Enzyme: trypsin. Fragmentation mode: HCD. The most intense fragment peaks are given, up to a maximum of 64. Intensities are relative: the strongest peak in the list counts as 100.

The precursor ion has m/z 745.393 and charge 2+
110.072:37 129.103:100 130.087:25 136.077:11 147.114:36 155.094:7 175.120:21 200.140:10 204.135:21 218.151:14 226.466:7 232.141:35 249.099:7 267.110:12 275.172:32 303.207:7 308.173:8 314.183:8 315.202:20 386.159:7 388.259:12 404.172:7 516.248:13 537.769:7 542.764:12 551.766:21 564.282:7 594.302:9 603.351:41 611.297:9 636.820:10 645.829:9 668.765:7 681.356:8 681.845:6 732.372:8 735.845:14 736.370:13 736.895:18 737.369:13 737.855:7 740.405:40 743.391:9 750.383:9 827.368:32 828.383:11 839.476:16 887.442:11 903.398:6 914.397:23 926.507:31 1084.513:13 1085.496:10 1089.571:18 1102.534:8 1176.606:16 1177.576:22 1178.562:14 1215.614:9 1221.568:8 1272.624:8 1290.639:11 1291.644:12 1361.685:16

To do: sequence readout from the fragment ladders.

Precursor: m/z 745.393; charge: 2+; neutral mass: 1488.771 Da.

y series, C-terminal end first, starting from the mass of water plus a proton (19.018):
y1 147.114: +128.096 = K
y2 218.151: +71.037 = A
y3 275.172: +57.021 = G
y4 388.259: +113.087 = L/I
y 603.351: +215.092 = a gap, perhaps N + T, or Q + S
y 740.405: +137.054 = H
y 839.476: +99.071 = V
y 926.507: +87.031 = S
y 1089.571: +163.064 = Y
y 1176.606: +87.035 = S
y 1290.639: +114.033 = N
y 1361.685: +71.046 = A
Last y ion to MH+: 128.09 = K

b-ion series, N-terminus onward, starting at 1.007 (a proton):
b2 200.140: +199.133 = a gap, perhaps A + K
b3 314.183: +114.043 = N
b5 564.282: +250.099 = a gap, perhaps S + Y
b7 750.383: +186.101 = a gap, perhaps S + V
b8 887.442: +137.059 = H
b 1102.534: +215.092 = a gap, perhaps N + T, or Q + S
b 1215.614: +113.080 = L/I
b 1272.624: +57.010 = G
Whole peptide (MH+, less water) minus the last b ion: 199.14 = a gap, perhaps A + K

Putting the steps together: KANSYSVH[215.092 Da]LGAK. This is not a full sequence. L is written for L/I.

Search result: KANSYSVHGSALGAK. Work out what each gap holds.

GSA accounts for the 215.092 gap (calc. 215.091).
Total: 1488.768 Da calculated, 1488.771 Da from the precursor.

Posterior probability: 0.99
Fragment assignments: y_1 = 147.114 | y_2 = 218.151 | y_3 = 275.172 | y_4 = 388.259 | y_7 = 603.351 | y_8 = 740.405 | y_9 = 839.476 | y_10 = 926.507 | y_11 = 1089.571 | y_12 = 1176.606 | y_13 = 1290.639 | y_13^2 = 645.829 | y_14 = 1361.685 | y_14^2 = 681.356 | b_2 = 200.140 | b_3 = 314.183 | b_5 = 564.282 | b_7 = 750.383 | b_8 = 887.442 | b_10^2 = 516.248 | b_11 = 1102.534 | b_11^2 = 551.766 | b_12 = 1215.614 | b_13 = 1272.624 | b_13^2 = 636.820 | y_1-H2O = 129.103 | y_1-NH3 = 130.087 | b_7-H2O = 732.372 | b_11-H2O = 1084.513 | b_11-NH3 = 1085.496 | b_11-H2O^2 = 542.764 | imm. H = 110.072 | imm. Y = 136.077 | y_13+i = 1291.644